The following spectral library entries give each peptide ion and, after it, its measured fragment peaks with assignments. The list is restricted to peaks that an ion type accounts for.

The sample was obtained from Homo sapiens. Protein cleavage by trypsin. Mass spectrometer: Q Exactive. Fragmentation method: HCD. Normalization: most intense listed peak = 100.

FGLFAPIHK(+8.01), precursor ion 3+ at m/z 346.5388
```
110.072 | 14 = Imm-H
120.081 | 100 = Imm-F
137.117 | 6 = y1-H2O
155.127 | 6 = y1
177.102 | 3 = a2
205.097 | 5 = b2
251.150 | 6 = IH internal
251.668 | 5 = y4^2
274.175 | 5 = y2-H2O
292.186 | 18 = y2
318.181 | 12 = b3
502.325 | 18 = y4
573.360 | 7 = y5
720.424 | 6 = y6
```
Match confidence: confident

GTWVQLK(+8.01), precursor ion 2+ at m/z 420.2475
```
101.072 | 11 = Imm-Q
131.082 | 57 = a2
137.117 | 20 = y1-H2O
141.066 | 7 = b2-H2O
155.127 | 28 = y1
159.077 | 30 = b2
159.092 | 100 = Imm-W
214.156 | 5 = QL-CO internal
228.135 | 23 = VQ internal
242.152 | 6 = QL internal
250.203 | 3 = y2-H2O
258.161 | 20 = WV-CO internal
260.140 | 7 = TW-CO internal
268.212 | 31 = y2
286.155 | 13 = WV internal
288.135 | 4 = TW internal
327.146 | 13 = b3-H2O
332.700 | 42 = y5-NH3^2
341.216 | 10 = y5^2
378.260 | 21 = y3-H2O
379.243 | 29 = y3-NH3
396.271 | 26 = y3
411.243 | 7 = precursor-H2O^2
414.215 | 24 = WVQ internal
495.339 | 73 = y4
681.419 | 53 = y5
```
Match confidence: confident